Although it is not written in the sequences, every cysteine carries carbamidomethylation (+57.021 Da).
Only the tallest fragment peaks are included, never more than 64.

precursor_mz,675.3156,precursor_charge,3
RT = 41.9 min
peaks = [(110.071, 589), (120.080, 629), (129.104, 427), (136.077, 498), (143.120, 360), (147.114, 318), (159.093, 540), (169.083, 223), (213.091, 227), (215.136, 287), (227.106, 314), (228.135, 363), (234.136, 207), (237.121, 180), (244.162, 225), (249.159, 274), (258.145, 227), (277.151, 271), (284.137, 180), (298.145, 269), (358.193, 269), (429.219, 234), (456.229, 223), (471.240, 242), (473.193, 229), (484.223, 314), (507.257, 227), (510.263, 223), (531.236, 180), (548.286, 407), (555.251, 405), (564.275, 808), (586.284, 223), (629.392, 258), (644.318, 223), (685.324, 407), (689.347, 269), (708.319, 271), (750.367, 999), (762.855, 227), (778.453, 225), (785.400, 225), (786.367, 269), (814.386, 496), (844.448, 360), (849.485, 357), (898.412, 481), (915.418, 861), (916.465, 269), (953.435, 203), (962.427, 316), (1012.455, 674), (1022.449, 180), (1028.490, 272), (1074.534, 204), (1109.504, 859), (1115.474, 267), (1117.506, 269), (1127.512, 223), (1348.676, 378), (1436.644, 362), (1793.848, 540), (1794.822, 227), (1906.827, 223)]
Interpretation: IDGHYVETPDFWGSWSK (strong, 90%)
Mods: none; Molecular formula: C95H126N22O28; Share of listed intensity explained: 44%; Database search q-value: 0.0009; Source protein: Vitellogenin-1 (A0A1Z5LIL2); Protein positions: 582-598; Species: Ornithodoros moubata
Peak annotations:
  147.114 y1
  507.257 y4
  564.275 y5
  750.367 y6
  1109.504 y9
  555.251 y9++
  898.412 y15++
  685.324 b6
  814.386 b7
  915.418 b8
  1012.455 b9
  1127.512 b10
  129.104 y1-H2O
  258.145 a3
  110.071 immonium H
  120.080 immonium F
  136.077 immonium Y
  159.093 immonium W

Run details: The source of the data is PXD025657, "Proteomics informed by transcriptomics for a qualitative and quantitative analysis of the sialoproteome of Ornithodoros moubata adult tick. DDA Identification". Organism(s): Ornithodoros moubata. Saliva of adult Ornithodoros moubata ticks was analysed separately for females and males to characterise the salivary proteome. Three biological replicate saliva pools per sex were run by label-free DDA LC-MS/MS. Sample conditions: material: saliva; time: adult. Peptides were produced with trypsin as the protease. Source instrument: TripleTOF 6600.